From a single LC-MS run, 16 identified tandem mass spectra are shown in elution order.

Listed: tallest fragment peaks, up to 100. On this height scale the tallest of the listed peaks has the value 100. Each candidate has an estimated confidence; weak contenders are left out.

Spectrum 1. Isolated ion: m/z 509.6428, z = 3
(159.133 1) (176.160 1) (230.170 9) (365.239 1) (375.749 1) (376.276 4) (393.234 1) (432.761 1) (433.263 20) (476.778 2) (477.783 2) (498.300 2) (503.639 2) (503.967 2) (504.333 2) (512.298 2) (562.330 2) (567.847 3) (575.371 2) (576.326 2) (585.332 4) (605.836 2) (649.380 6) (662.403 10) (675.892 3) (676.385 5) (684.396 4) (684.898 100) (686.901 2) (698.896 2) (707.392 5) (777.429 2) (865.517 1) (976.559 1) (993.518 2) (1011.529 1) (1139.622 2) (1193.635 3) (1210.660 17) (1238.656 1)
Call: [TMT6plex]-YK[TMT6plex]DSAQK[TMT6plex]
Estimated confidence: 99%
Fragment ions: 376.276 y1, 504.333 y2, 575.371 y3, 662.403 y4, 777.429 y5, 567.847 y6++, 393.234 b1, 375.749 b2++, 865.517 b3, 433.263 b3++, 476.778 b4++, 512.298 b5++, 576.326 b6++, 365.239 a1, 503.639 parent-H2O+++, 503.967 parent-NH3+++, 230.170 cleaved tag

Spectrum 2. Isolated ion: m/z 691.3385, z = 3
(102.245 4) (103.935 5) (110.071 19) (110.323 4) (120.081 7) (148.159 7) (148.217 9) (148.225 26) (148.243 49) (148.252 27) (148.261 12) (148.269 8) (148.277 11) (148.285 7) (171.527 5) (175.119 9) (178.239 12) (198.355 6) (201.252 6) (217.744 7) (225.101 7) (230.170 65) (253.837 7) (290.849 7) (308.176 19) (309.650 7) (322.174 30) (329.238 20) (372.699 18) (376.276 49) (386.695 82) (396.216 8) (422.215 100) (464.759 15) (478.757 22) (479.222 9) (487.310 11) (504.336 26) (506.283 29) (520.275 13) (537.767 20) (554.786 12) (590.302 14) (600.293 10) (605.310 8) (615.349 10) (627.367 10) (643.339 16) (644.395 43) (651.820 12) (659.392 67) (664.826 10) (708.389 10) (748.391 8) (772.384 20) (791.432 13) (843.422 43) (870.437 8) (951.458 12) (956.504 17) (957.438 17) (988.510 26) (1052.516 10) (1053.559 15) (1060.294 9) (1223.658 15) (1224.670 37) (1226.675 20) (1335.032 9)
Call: [TMT6plex]-EFHEAITC[Carbamidomethyl]M[Oxidation]GM[Oxidation]QK[TMT6plex]
Estimated confidence: 99%
Fragment ions: 376.276 y1, 504.336 y2, 708.389 y4, 506.283 b2, 643.339 b3, 322.174 b3++, 772.384 b4, 386.695 b4++, 843.422 b5, 422.215 b5++, 956.504 b6, 478.757 b6++, 487.310 y2-NH3, 644.395 y4-CH4SO, 791.432 y5-CH4SO, 951.458 y6-CH4SO, 1052.516 y7-CH4SO, 520.275 b7-H2O++, 600.293 b8-H2O++, 615.349 a3, 110.071 H immonium, 120.081 F immonium, 230.170 cleaved tag

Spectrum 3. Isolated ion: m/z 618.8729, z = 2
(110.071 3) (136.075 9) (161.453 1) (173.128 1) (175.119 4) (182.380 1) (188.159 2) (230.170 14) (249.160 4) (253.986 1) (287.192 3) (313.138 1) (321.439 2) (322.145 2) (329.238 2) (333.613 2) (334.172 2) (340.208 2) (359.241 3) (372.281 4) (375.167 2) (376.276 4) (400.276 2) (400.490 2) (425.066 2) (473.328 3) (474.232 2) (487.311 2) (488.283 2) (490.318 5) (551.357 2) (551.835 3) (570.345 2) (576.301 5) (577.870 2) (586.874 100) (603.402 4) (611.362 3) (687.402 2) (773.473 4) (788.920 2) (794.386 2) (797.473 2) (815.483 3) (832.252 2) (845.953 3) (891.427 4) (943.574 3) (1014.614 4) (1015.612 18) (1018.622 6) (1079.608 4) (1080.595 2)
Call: [TMT6plex]-GISM[Oxidation]LNK[TMT6plex]
Estimated confidence: 90%
Fragment ions: 376.276 y1, 490.318 y2, 603.402 y3, 287.192 b1, 400.276 b2, 487.311 b3, 773.473 y5-CH4SO, 570.345 b4-CH4SO, 797.473 b6-CH4SO, 372.281 a2, 586.874 parent-CH4SO++, 230.170 cleaved tag

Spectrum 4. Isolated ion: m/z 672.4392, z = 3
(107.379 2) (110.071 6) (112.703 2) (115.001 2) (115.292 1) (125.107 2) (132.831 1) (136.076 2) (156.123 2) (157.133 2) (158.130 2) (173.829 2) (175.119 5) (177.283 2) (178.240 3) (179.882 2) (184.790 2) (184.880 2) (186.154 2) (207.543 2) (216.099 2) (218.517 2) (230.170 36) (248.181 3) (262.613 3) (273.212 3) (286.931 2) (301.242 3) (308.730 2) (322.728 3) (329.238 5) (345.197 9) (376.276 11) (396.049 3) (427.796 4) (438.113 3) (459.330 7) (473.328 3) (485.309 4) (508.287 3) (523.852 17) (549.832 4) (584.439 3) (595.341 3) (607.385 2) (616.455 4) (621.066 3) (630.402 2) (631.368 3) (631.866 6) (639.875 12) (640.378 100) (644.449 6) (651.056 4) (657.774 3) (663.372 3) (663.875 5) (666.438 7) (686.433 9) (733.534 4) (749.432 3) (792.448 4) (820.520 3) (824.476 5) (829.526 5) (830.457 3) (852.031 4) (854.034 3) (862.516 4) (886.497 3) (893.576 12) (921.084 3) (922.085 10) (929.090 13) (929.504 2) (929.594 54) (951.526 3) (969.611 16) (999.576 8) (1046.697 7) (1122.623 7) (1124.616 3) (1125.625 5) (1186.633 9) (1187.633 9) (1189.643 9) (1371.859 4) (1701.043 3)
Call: [TMT6plex]-GK[TMT6plex]PLDEALK[TMT6plex]K[TMT6plex]
Estimated confidence: 99%
Fragment ions: 376.276 y1, 733.534 y2, 459.330 y4++, 1046.697 y5, 523.852 y5++, 1371.859 y8, 686.433 y8++, 644.449 b2, 322.728 b2++, 427.796 b4++, 969.611 b5, 485.309 b5++, 549.832 b6++, 820.520 b9++, 616.455 a2, 666.438 parent-H2O+++, 230.170 cleaved tag

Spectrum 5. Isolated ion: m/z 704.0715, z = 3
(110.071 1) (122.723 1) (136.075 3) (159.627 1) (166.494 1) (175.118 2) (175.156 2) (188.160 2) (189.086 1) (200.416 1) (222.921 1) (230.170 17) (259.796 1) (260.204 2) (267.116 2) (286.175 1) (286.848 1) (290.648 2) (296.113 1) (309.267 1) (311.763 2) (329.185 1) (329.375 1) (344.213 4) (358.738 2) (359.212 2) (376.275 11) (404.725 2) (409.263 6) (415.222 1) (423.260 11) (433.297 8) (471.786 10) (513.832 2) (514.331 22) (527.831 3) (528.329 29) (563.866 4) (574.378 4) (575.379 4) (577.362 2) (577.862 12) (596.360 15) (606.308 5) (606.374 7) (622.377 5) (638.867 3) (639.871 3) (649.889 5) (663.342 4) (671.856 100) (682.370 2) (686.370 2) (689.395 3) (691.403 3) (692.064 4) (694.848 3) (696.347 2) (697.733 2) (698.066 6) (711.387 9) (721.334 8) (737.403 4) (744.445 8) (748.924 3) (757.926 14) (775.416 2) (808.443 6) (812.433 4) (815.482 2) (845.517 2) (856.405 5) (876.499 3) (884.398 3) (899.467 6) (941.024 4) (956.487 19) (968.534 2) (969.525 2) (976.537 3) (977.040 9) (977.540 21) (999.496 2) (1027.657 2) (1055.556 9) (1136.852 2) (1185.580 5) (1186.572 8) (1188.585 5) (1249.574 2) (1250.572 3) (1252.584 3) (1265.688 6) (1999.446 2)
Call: [TMT6plex]-EK[TMT6plex]EPIVGSTDYGK[TMT6plex]
Estimated confidence: 99%
Fragment ions: 376.275 y1, 433.297 y2, 596.360 y3, 711.387 y4, 812.433 y5, 899.467 y6, 956.487 y7, 1055.556 y8, 1265.688 y10, 876.499 y12++, 359.212 b1, 358.738 b2++, 845.517 b3, 423.260 b3++, 471.786 b4++, 528.329 b5++, 577.862 b6++, 606.374 b7++, 649.889 b8++, 757.926 b10++, 691.403 b9-H2O++, 748.924 b10-H2O++, 698.066 parent-H2O+++, 136.075 Y immonium, 230.170 cleaved tag

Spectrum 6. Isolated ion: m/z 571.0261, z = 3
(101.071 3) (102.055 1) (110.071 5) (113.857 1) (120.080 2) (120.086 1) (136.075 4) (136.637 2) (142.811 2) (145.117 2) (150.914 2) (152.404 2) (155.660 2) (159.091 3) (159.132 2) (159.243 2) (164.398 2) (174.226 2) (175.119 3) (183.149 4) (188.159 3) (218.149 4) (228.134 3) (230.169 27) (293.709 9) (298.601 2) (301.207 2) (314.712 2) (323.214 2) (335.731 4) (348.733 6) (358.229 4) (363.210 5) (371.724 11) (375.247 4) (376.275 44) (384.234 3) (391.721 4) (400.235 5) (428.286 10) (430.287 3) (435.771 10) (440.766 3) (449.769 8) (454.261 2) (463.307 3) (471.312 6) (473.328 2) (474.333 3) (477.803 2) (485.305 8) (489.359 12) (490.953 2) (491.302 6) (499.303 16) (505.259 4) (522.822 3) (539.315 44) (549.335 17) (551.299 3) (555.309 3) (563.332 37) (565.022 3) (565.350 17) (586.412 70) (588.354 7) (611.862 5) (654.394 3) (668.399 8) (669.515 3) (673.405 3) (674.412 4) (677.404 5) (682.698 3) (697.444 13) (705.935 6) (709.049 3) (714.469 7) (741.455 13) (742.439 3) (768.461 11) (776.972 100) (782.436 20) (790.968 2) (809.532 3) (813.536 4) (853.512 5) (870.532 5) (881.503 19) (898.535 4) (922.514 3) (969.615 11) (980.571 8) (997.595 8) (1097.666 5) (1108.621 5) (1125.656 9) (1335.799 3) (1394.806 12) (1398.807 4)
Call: [TMT6plex]-AGIRDGVVQPLK[TMT6plex]
Estimated confidence: 99%
Fragment ions: 376.275 y1, 489.359 y2, 586.412 y3, 293.709 y3++, 714.469 y4, 813.536 y5, 705.935 y11++, 301.207 b1, 358.229 b2, 471.312 b3, 742.439 b5, 371.724 b5++, 400.235 b6++, 898.535 b7, 449.769 b7++, 997.595 b8, 499.303 b8++, 1125.656 b9, 563.332 b9++, 611.862 b10++, 1335.799 b11, 668.399 b11++, 697.444 y4-NH3, 363.210 b5-NH3++, 782.436 b6-NH3, 391.721 b6-NH3++, 881.503 b7-NH3, 440.766 b7-H2O++, 980.571 b8-NH3, 1108.621 b9-NH3, 870.532 a7, 1097.666 a9, 565.022 parent-H2O+++, 565.350 parent-NH3+++, 228.134 VQ internal, 101.071 Q immonium, 230.169 cleaved tag

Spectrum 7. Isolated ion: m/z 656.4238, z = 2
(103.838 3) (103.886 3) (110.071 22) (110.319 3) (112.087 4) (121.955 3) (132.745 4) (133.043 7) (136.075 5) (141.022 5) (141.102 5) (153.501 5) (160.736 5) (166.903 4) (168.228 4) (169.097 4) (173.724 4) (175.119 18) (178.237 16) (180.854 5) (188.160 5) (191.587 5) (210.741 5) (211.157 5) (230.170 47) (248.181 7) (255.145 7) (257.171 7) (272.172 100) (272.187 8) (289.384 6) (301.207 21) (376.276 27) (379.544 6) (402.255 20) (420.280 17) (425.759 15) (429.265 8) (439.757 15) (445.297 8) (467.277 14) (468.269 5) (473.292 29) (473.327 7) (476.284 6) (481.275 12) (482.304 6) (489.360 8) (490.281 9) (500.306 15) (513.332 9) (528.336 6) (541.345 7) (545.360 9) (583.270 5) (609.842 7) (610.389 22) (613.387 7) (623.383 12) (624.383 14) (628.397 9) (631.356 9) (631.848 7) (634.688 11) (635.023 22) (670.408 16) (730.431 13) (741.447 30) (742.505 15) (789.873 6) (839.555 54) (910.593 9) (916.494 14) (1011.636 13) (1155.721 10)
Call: [TMT6plex]-ATAPPGVLK[TMT6plex]
Estimated confidence: 99%
Fragment ions: 376.276 y1, 489.360 y2, 742.505 y5, 839.555 y6, 420.280 y6++, 910.593 y7, 1011.636 y8, 301.207 b1, 402.255 b2, 473.292 b3, 445.297 a3, 230.170 cleaved tag
Probable co-eluting peptide: [TMT6plex]-AAQIGAHTLSGAC[Carbamidomethyl]LDPR [z=3] - 175.119 y1, 272.172 y2, 500.306 b3, 613.387 b4, 670.408 b5, 741.447 b6

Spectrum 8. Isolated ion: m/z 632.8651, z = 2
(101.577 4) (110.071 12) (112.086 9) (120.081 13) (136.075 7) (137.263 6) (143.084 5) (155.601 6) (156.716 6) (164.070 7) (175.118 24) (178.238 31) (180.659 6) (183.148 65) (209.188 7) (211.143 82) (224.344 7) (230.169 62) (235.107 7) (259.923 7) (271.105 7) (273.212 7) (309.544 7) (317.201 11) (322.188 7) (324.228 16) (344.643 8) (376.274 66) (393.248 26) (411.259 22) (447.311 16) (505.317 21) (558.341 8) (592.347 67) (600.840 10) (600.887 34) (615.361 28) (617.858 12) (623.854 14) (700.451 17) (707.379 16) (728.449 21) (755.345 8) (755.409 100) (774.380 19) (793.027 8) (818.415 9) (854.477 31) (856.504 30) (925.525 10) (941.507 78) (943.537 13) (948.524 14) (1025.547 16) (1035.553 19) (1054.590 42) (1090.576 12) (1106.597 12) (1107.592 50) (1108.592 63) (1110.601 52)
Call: [TMT6plex]-SLQGIQSFR
Estimated confidence: 99%
Fragment ions: 175.118 y1, 322.188 y2, 707.379 y6, 948.524 y8, 317.201 b1, 558.341 b3, 615.361 b4, 728.449 b5, 856.504 b6, 943.537 b7, 818.415 y7-NH3, 925.525 b7-H2O, 700.451 a5, 623.854 parent-H2O++, 112.086 R-NH3 immonium, 120.081 F immonium, 230.169 cleaved tag

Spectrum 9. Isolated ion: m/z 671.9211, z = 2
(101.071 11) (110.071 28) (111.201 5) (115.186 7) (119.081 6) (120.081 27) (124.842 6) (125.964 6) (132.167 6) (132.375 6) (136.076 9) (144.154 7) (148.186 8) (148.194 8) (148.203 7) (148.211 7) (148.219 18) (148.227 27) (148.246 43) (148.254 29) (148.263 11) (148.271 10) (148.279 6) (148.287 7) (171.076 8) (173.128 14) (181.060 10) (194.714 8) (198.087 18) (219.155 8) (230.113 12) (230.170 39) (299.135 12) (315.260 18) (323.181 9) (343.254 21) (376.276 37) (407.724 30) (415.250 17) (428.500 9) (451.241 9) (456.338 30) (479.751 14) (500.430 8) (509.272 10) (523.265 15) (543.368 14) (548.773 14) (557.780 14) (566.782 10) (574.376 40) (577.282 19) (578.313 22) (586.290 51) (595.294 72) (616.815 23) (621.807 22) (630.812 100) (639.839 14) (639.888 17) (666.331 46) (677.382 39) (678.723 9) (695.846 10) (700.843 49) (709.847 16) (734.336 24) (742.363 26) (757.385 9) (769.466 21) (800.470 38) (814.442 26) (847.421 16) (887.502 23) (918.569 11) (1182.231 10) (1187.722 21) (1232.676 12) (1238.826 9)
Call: [TMT6plex]-LLSPEPTK[TMT6plex]
Estimated confidence: 95%
Fragment ions: 376.276 y1, 574.376 y3, 800.470 y5, 887.502 y6, 343.254 b1, 456.338 b2, 543.368 b3, 769.466 b5, 315.260 a1, 230.170 cleaved tag

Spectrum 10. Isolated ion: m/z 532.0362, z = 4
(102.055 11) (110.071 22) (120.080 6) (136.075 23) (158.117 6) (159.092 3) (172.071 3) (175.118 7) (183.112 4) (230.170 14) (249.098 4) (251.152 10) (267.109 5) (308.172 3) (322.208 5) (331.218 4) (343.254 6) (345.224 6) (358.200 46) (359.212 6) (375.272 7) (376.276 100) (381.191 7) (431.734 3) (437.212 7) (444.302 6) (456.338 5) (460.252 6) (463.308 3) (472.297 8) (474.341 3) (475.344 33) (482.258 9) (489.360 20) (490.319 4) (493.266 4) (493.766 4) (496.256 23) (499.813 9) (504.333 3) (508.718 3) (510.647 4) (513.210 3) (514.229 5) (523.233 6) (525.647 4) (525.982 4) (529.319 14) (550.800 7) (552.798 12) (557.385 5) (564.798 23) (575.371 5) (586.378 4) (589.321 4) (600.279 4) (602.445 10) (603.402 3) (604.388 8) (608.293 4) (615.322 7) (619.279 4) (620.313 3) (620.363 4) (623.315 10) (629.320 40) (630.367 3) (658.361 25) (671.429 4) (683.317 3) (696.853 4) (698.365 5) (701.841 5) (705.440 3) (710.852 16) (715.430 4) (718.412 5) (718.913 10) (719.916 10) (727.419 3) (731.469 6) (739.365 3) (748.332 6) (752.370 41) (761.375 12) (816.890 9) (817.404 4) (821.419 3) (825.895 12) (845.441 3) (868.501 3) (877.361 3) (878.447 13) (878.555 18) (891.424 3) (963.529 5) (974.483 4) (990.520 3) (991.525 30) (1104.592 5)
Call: [TMT6plex]-ELGEYGLHEYTEVK[TMT6plex]
Estimated confidence: 99%
Fragment ions: 376.276 y1, 475.344 y2, 604.388 y3, 705.440 y4, 868.501 y5, 359.212 b1, 472.297 b2, 529.319 b3, 658.361 b4, 821.419 b5, 878.447 b6, 991.525 b7, 564.798 b8++, 629.320 b9++, 710.852 b10++, 761.375 b11++, 825.895 b12++, 586.378 y3-H2O, 620.313 b9-H2O++, 701.841 b10-H2O++, 752.370 b11-H2O++, 816.890 b12-H2O++, 331.218 a1, 444.302 a2, 630.367 a4, 963.529 a7, 249.098 HE-H2O internal, 251.152 LH internal, 267.109 HE internal, 308.172 GLH internal, 437.212 GLHE internal, 102.055 E immonium, 110.071 H immonium, 136.075 Y immonium, 230.170 cleaved tag

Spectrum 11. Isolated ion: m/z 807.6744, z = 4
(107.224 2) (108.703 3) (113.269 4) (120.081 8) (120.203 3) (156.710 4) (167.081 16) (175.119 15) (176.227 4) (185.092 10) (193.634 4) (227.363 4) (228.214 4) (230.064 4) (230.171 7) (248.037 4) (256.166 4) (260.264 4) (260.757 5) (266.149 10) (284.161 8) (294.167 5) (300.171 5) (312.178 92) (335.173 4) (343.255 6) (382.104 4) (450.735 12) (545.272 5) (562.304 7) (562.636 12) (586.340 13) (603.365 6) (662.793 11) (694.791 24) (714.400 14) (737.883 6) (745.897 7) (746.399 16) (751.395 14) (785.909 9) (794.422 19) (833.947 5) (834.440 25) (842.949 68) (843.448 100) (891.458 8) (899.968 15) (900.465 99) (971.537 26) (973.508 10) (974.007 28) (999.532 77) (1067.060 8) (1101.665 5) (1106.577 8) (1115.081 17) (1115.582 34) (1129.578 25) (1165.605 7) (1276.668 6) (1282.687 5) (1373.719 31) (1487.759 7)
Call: [TMT6plex]-LNEQEGVPSVFNPPPSRPLQVNTADHR
Estimated confidence: 99%
Fragment ions: 175.119 y1, 312.178 y2, 745.897 y13++, 794.422 y14++, 842.949 y15++, 562.304 y15+++, 899.968 y16++, 973.508 y17++, 1115.081 y20++, 343.255 b1, 586.340 b3, 714.400 b4, 843.448 b5, 900.465 b6, 999.532 b7, 1282.687 b10, 294.167 y2-H2O, 785.909 y14-NH3++, 833.947 y15-H2O++, 834.440 y15-NH3++, 891.458 y16-NH3++, 1106.577 y20-NH3++, 1165.605 b9-H2O, 971.537 a7, 167.081 PS-H2O internal, 185.092 PS internal, 266.149 VPS-H2O internal, 284.161 VPS internal, 545.272 PSVFN internal, 120.081 F immonium, 230.171 cleaved tag, 562.636 y15+++ M+1, 1115.582 y20++ M+1

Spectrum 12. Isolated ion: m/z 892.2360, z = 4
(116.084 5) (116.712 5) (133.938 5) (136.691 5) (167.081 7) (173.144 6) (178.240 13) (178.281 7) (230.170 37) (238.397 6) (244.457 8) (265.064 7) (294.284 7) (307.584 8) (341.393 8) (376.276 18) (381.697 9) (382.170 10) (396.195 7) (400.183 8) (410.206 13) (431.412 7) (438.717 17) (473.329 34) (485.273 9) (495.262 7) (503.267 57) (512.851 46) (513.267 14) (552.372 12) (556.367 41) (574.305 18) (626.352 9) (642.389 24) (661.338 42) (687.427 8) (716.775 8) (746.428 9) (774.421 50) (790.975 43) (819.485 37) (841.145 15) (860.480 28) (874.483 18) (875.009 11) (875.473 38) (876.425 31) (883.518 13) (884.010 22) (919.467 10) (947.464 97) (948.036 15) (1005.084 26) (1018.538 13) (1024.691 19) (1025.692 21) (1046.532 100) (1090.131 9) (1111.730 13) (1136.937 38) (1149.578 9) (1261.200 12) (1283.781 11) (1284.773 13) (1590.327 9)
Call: [TMT6plex]-AESSTGGGAVPSSAGILEQGPSLGDSPPK[TMT6plex]PK[TMT6plex]
Estimated confidence: 90%
Fragment ions: 376.276 y1, 473.329 y2, 1024.691 y5, 512.851 y5++, 1111.730 y6, 556.367 y6++, 1283.781 y8, 642.389 y8++, 790.975 y11++, 819.485 y12++, 883.518 y13++, 948.036 y14++, 876.425 b8, 947.464 b9, 1046.532 b10, 875.009 y13-NH3++, 919.467 a9, 1018.538 a10, 400.183 PSSAG internal, 513.267 PSSAGI internal, 552.372 PPK[TMT6plex] internal, 230.170 cleaved tag, 1025.692 y5 M+1, 1284.773 y8 M+1

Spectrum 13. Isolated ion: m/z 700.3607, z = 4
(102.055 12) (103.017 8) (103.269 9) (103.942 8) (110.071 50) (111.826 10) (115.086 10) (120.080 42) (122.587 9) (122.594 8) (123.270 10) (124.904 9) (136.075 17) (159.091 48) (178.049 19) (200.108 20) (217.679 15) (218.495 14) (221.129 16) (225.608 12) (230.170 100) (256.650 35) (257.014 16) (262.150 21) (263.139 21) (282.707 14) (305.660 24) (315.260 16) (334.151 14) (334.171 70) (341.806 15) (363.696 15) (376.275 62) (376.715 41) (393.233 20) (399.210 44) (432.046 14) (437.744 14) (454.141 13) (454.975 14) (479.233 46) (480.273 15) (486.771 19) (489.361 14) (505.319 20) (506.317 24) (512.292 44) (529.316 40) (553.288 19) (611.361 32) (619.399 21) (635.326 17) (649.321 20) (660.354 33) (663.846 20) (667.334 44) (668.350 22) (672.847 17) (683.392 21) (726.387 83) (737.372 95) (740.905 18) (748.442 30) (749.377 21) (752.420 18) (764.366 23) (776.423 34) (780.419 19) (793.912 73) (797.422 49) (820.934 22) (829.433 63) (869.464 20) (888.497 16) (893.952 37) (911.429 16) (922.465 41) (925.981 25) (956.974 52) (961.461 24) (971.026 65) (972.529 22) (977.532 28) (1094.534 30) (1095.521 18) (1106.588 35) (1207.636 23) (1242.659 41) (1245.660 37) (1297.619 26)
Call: [TMT6plex]-YLLEGTAETHELAEGSAADVLHSR
Estimated confidence: 99%
Fragment ions: 262.150 y2, 399.210 y3, 200.108 y3++, 512.292 y4, 256.650 y4++, 611.361 y5, 726.387 y6, 363.696 y6++, 797.422 y7, 911.429 y17++, 393.233 b1, 506.317 b2, 619.399 b3, 748.442 b4, 1106.588 b8, 1207.636 b9, 672.847 b10++, 737.372 b11++, 793.912 b12++, 829.433 b13++, 893.952 b14++, 922.465 b15++, 1094.534 b19++, 888.497 b6-H2O, 663.846 b10-H2O++, 956.974 b16-H2O++, 102.055 E immonium, 110.071 H immonium, 136.075 Y immonium, 230.170 cleaved tag

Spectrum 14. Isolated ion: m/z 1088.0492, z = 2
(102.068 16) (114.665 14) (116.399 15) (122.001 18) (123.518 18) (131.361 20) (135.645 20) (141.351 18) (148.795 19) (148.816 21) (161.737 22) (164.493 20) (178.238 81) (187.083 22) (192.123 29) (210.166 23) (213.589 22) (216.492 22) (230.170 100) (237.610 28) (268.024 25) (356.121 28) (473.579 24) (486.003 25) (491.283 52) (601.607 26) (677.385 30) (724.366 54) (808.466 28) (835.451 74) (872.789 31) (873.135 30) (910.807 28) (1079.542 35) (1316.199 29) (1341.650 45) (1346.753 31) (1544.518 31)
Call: [TMT6plex]-FNVSGTPEQYVPYSTTR
Estimated confidence: 90%
Fragment ions: 724.366 y6, 491.283 b2, 677.385 b4, 835.451 b6, 1079.542 parent-NH3++, 230.170 cleaved tag

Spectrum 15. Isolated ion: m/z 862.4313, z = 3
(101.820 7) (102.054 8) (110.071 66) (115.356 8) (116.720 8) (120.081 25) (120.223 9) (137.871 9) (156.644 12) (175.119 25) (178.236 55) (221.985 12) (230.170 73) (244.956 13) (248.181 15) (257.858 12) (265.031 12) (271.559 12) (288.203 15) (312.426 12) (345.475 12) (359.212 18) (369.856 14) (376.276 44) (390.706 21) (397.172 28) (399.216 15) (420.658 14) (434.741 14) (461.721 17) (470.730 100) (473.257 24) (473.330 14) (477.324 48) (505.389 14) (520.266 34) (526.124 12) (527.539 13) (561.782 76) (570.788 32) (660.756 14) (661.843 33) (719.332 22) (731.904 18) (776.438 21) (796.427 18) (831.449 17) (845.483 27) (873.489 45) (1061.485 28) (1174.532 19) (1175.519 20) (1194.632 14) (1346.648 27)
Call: [TMT6plex]-ALC[Carbamidomethyl]NHDVTVTAIGIGDMFHER
Estimated confidence: 90%
Fragment ions: 175.119 y1, 719.332 y5, 1061.485 y9, 1346.648 y12, 470.730 b6++, 520.266 b7++, 570.788 b8++, 461.721 b6-H2O++, 561.782 b8-H2O++, 661.843 b10-H2O++, 102.054 E immonium, 110.071 H immonium, 120.081 F immonium, 230.170 cleaved tag

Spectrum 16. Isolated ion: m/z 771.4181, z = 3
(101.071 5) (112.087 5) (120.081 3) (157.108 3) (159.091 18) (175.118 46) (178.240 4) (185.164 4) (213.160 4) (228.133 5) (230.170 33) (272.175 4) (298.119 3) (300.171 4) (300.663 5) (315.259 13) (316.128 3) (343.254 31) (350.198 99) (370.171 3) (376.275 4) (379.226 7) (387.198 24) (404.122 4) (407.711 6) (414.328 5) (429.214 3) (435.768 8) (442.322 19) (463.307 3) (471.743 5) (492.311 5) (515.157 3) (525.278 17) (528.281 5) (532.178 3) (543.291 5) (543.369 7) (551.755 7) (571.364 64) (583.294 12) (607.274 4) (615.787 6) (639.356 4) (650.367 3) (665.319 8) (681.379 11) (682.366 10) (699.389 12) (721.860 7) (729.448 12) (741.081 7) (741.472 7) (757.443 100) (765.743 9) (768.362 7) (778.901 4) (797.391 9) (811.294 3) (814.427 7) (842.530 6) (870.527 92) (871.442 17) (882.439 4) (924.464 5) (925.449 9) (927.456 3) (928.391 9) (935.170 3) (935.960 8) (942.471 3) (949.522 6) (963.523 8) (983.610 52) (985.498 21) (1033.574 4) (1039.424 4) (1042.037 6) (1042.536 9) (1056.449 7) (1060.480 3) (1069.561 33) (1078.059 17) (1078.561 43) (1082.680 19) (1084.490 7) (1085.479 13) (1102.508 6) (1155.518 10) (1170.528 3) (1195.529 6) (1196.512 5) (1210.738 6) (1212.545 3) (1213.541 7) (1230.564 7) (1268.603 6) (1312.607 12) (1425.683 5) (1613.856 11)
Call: [TMT6plex]-LVEWIIVQC[Carbamidomethyl]GADVGRPDR
Estimated confidence: 99%
Fragment ions: 175.118 y1, 387.198 y3, 300.663 y5++, 699.389 y6, 350.198 y6++, 407.711 y7++, 942.471 y9, 471.743 y9++, 1102.508 y10, 551.755 y10++, 1230.564 y11, 615.787 y11++, 665.319 y12++, 721.860 y13++, 871.442 y15++, 935.960 y16++, 985.498 y17++, 343.254 b1, 442.322 b2, 571.364 b3, 757.443 b4, 870.527 b5, 983.610 b6, 1082.680 b7, 1210.738 b8, 1613.856 b12, 963.523 b15++, 1069.561 b17++, 157.108 y1-H2O, 370.171 y3-NH3, 583.294 y5-NH3, 681.379 y6-H2O, 682.366 y6-NH3, 797.391 y7-NH3, 924.464 y9-H2O, 925.449 y9-NH3, 1084.490 y10-H2O, 1085.479 y10-NH3, 1212.545 y11-H2O, 1213.541 y11-NH3, 607.274 y11-NH3++, 1312.607 y12-NH3, 1425.683 y13-NH3, 927.456 y16-NH3++, 315.259 a1, 414.328 a2, 543.369 a3, 729.448 a4, 842.530 a5, 765.743 parent-NH3+++, 185.164 IV-CO internal, 213.160 IV internal, 228.133 VQ internal, 272.175 WI-CO internal, 298.119 EW-H2O internal, 300.171 WI internal, 316.128 EW internal, 404.122 C[Carbamidomethyl]GAD internal, 429.214 EWI internal, 528.281 VEWI internal, 101.071 Q immonium, 112.087 R-NH3 immonium, 159.091 W immonium, 230.170 cleaved tag

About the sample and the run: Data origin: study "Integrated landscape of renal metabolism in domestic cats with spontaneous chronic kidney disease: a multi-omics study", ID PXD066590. Sample organism: Felis catus. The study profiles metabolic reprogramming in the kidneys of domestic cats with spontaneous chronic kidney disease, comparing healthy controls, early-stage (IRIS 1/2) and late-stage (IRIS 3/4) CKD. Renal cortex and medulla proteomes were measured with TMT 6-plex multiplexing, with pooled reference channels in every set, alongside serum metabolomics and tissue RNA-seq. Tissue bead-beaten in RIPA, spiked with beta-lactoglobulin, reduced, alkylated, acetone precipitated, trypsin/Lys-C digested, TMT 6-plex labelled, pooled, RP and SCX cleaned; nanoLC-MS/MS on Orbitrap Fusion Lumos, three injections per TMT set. Sample conditions: material: kidney medulla. The digesting enzyme was trypsin. Instrument = Orbitrap Fusion Lumos.